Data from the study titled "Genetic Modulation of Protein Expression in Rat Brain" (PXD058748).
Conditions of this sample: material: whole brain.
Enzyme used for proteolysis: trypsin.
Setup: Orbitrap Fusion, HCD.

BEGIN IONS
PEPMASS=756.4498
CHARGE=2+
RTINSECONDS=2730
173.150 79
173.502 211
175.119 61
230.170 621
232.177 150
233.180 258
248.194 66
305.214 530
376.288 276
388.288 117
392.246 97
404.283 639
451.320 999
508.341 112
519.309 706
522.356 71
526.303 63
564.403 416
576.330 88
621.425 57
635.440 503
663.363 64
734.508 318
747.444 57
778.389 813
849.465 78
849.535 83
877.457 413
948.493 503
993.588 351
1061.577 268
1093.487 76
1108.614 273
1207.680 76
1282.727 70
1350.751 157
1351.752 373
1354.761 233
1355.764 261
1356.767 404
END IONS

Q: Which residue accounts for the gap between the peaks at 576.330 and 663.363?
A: The gap is 87.033, which matches serine (S), residue mass 87.032.

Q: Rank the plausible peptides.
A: [TMTpro]-VDGSDVALK[TMTpro]
Match probability: 0.99

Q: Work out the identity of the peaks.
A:
451.320	y1
564.403	y2
635.440	y3
734.508	y4
849.535	y5
993.588	y7
1108.614	y8
404.283	b1
519.309	b2
576.330	b3
663.363	b4
778.389	b5
877.457	b6
948.493	b7
1061.577	b8
376.288	a1
849.465	a6
747.444	prec-H2O^2+
305.214	tag ion

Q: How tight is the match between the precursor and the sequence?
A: A theoretical m/z of 756.4499 puts the error at -0.1 ppm.

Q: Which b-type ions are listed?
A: b1, b2, b3, b4, b5, b6, b7 and b8.

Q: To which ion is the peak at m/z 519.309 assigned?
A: The signal at m/z 519.309 corresponds to b2, namely the first 2 residues (VD), charge 1+.

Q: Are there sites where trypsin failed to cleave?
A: No site was missed.